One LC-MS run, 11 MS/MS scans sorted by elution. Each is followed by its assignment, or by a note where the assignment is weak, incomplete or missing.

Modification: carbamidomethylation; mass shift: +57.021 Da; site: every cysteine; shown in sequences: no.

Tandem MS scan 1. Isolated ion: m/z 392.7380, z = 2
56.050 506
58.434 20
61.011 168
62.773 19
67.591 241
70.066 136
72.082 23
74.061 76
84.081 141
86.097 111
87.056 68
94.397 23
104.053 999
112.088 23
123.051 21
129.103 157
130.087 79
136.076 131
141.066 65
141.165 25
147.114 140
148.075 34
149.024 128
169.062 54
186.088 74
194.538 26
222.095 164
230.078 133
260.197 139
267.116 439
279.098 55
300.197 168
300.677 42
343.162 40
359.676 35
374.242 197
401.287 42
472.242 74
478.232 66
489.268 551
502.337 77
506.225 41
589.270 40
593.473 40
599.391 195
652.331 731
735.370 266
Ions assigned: no ion series assigned
First choice: no peptide assigned

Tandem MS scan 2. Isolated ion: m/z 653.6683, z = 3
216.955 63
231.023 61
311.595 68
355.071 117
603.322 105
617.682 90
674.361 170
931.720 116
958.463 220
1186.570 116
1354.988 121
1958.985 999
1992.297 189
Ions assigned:
603.322: y5
674.361: y6 +A
958.463: b9
1186.570: b11 +LD
1958.985: prec
First choice: RQEVTTEGGLDVAGQRDK (60%)

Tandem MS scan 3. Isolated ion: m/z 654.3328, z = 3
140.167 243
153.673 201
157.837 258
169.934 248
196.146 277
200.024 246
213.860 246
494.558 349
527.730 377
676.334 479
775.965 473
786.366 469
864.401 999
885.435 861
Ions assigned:
676.334: y6
864.401: y8 +TS
786.366: b8
885.435: b9 +V
First choice: ADEKGADVVVLTSGQTENK (60%)

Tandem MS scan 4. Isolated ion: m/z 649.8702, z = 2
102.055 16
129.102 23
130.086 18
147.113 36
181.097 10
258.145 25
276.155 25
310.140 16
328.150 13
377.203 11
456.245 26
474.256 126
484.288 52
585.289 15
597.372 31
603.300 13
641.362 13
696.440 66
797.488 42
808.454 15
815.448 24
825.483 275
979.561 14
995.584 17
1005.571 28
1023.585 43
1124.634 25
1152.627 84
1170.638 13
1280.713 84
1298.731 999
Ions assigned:
147.113: y1 +K
276.155: y2 +E
377.203: y3 +T
474.256: y4 +P
603.300: y5 +E
815.448: y7 +IV
484.288: b4
597.372: b5 +I
696.440: b6 +V
825.483: b7 +E
1023.585: b9 +PT
1152.627: b10 +E
129.102: y1-H2O
130.086: y1-NH3
258.145: y2-H2O
456.245: y4-H2O
585.289: y5-H2O
808.454: b7-NH3
1005.571: b9-H2O
797.488: a7
995.584: a9
1124.634: a10
641.362: prec-NH3²⁺
1298.731: prec
310.140: int(EPT-H2O)
328.150: int(EPT)
102.055: imm E
First choice: RLVDIVEPTEK (99%)

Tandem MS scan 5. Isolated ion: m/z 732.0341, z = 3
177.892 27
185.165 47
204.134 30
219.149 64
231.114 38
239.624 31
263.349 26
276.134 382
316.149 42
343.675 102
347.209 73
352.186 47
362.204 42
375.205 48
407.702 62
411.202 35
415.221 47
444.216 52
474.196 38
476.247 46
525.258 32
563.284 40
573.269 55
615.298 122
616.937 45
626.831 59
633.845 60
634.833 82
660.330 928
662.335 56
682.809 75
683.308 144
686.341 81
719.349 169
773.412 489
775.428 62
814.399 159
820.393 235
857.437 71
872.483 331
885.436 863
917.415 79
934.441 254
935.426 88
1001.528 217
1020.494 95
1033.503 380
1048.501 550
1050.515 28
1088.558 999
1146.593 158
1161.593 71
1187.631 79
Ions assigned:
204.134: y2 +GK
362.204: y4 +GT
476.247: y5 +N
662.335: y6 +W
719.349: y7 +G
820.393: y8 +T
934.441: y9 +N
1033.503: y10 +V
1146.593: y11 +L
615.298: b6
686.341: b7 +A
343.675: b7²⁺
814.399: b8 +Q
407.702: b8²⁺
885.436: b9 +A
1048.501: b10 +Y
1161.593: b11 +L
917.415: y9-NH3
857.437: a9
First choice: RMQAAGAQAYLVNTGWNGTGK (99%)

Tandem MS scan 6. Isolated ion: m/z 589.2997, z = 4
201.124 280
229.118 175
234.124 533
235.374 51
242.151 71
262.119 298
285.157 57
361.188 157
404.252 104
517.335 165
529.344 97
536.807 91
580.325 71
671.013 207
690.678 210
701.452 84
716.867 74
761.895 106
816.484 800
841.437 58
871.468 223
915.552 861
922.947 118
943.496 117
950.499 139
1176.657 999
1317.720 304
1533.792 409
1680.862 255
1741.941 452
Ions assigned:
1317.720: y11
1533.792: y13 +TD
1680.862: y14 +F
690.678: y17³⁺ +PEY
285.157: b3 +IGN
201.124: y2-NH3
First choice: IGNPEYFTDIEFRKPAEEAK (90%)

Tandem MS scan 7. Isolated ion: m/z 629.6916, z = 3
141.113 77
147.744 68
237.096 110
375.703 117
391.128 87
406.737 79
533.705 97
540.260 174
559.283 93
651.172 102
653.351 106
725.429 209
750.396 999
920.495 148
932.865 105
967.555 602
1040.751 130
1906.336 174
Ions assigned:
540.260: y4
653.351: y5 +L
750.396: y6 +P
375.703: y6²⁺
920.495: y8 +VA
725.429: b6
967.555: b8 +IE
First choice: LIERNVIEVAPLAYMR (90%)

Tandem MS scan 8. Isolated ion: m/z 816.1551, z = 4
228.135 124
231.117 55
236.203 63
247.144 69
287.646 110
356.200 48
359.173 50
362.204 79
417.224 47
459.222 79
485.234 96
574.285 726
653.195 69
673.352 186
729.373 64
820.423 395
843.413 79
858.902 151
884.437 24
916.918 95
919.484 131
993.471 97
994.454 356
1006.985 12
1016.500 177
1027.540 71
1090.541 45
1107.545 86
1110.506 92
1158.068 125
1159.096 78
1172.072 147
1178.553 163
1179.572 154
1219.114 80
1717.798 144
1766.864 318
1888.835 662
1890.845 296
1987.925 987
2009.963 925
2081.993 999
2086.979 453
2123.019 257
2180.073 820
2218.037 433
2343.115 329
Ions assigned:
362.204: y4
574.285: y6 +PD
287.646: y6²⁺
673.352: y7 +V
820.423: y8 +F
919.484: y9 +V
231.117: b2 +MV
1766.864: b15
2009.963: b17 +WG
2123.019: b18 +L
2180.073: b19 +G
1090.541: b19²⁺
2343.115: b20 +Y
1172.072: b20²⁺
459.222: y5-H2O
228.135: int(GLG)
247.144: int(VF)
417.224: int(PRY)
485.234: int(PDGSK)
First choice: MVEEDPAHPRYIQTVWGLGYVFVPDGSKA (90%)

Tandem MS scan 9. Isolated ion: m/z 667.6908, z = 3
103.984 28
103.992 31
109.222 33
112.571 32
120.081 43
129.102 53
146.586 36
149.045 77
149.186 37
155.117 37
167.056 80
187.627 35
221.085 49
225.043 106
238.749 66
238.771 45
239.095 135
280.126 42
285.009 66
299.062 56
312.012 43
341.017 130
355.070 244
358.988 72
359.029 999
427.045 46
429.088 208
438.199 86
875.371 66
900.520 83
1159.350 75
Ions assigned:
900.520: y9
875.371: b7
438.199: b7²⁺
129.102: y1-H2O
120.081: imm F
First choice: DFRHGFDILVGQIDGALK (40%); or DFRHGFDLLVGQIDGALK (20%)
These differ only by I and L, which have the same mass.

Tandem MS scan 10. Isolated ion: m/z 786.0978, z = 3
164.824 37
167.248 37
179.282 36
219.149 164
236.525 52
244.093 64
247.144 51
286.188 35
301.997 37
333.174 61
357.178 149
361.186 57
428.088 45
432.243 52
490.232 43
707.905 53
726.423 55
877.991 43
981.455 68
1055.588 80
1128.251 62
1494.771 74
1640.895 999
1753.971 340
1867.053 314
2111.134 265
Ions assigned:
333.174: y3 +ADK
432.243: y4 +V
1640.895: y15
1753.971: y16 +L
1867.053: y17 +L
1055.588: y19²⁺ +NE
247.144: b2 +FV
361.186: b3 +N
490.232: b4 +E
219.149: a2
244.093: int(NE)
357.178: int(NEL)
First choice: FVNELLPVIDSLDRALEVADK (90%)

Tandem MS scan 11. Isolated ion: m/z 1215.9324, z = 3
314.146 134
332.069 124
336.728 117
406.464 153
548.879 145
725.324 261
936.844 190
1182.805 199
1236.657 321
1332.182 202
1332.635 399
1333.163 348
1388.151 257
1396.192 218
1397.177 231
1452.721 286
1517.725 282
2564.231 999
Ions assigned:
1236.657: y11
2564.231: y24
1332.182: y25²⁺ +V
1396.192: y26²⁺ +Q
1452.721: y27²⁺ +I
314.146: b3 +NAQ
725.324: b7-NH3
First choice: NAQGELEIQVGDEVDVALDAVEDGFGETLLSREK (60%)

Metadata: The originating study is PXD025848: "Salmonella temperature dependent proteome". Source organism: Salmonella enterica subsp. enterica serovar Typhimurium str. 14028S. The digestion used trypsin. Measurements were performed with Q Exactive as the instrument.